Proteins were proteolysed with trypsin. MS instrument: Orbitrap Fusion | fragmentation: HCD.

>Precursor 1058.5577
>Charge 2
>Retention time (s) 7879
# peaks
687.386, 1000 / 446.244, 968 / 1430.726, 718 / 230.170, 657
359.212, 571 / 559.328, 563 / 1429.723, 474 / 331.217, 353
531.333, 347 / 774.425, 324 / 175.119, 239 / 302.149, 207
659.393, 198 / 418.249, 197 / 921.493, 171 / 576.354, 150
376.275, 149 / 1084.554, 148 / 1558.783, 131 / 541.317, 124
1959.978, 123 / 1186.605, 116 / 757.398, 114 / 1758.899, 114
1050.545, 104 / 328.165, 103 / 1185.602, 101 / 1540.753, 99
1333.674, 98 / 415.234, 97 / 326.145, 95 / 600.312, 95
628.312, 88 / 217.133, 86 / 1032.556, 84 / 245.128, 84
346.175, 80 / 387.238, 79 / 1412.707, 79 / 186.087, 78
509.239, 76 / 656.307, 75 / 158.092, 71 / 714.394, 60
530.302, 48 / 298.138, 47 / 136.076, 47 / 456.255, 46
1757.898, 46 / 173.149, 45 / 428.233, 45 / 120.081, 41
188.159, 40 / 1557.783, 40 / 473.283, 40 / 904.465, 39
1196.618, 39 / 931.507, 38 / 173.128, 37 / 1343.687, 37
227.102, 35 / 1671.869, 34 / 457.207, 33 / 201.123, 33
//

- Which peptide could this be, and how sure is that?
  [TMT6plex]-ESIQPFTYFPFGLGQR
Est. probability: 0.99

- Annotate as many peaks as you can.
  175.119: y1
473.283: y4
530.302: y5
774.425: y7
921.493: y8
1084.554: y9
1185.602: y10
1429.723: y12
1557.783: y13
1757.898: y15
359.212: b1
446.244: b2
559.328: b3
687.386: b4
931.507: b6
1032.556: b7
158.092: y1-NH3
456.255: y4-NH3
757.398: y7-NH3
904.465: y8-NH3
1412.707: y12-NH3
1540.753: y13-NH3
428.233: b2-H2O
541.317: b3-H2O
331.217: a1
418.249: a2
531.333: a3
659.393: a4
173.128: int(SI-CO)
186.087: int(GQ)
201.123: int(SI)
217.133: int(PF-CO)
245.128: int(PF)
302.149: int(PFG)
328.165: int(PFT-H2O)
346.175: int(PFT)
415.234: int(PFGL)
509.239: int(PFTY)
600.312: int(PFGLGQ)
656.307: int(PFTYF)
120.081: F immonium
136.076: Y immonium
230.170: cleaved tag
1186.605: y10 M+1
1430.726: y12 M+1

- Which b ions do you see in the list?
  b1, b2, b3, b4, b6 and b7.

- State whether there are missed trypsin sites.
  No, none.